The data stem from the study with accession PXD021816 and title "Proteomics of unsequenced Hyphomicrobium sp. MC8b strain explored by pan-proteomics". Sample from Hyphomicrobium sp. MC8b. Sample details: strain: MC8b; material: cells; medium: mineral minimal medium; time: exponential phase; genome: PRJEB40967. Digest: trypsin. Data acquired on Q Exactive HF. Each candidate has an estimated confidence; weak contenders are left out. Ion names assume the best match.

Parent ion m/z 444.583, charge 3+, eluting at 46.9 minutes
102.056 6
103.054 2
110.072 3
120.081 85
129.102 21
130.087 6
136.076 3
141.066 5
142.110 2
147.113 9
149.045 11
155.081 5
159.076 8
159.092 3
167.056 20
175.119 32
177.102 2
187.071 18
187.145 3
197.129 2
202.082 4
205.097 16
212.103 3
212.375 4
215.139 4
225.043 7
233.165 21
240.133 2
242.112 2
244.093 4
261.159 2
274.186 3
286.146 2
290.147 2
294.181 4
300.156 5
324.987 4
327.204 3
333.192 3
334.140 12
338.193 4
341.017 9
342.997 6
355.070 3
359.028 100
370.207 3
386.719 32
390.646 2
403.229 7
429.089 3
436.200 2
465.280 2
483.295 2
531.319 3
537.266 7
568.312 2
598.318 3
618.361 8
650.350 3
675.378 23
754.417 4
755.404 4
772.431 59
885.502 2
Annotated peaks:
175.12: y1
403.23: y3
531.32: y4
618.36: y5
675.38: y6
338.19: y6++
772.43: y7
386.72: y7++
261.16: b2
754.42: y7-H2O
755.40: y7-NH3
233.17: a2
155.08: int PG
159.08: int GE-CO
177.10: int FG-CO
187.07: int GE
205.10: int FG
242.11: int PGS
300.16: int GEL
334.14: int FGE
370.21: int PGSK
598.32: int PGSKVE
102.06: imm(E)
120.08: imm(F)
Top candidate: LFGELPGSKVER, very strong
Modified residues: none
Molecular formula: C60H98N16O18
Theoretical neutral mass: 1330.7245 Da
Share of listed intensity explained: 56%
Bonds covered: 7 of 11
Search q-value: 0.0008
Stretches of unproven order: L1-F2, G3-L5, V10-E11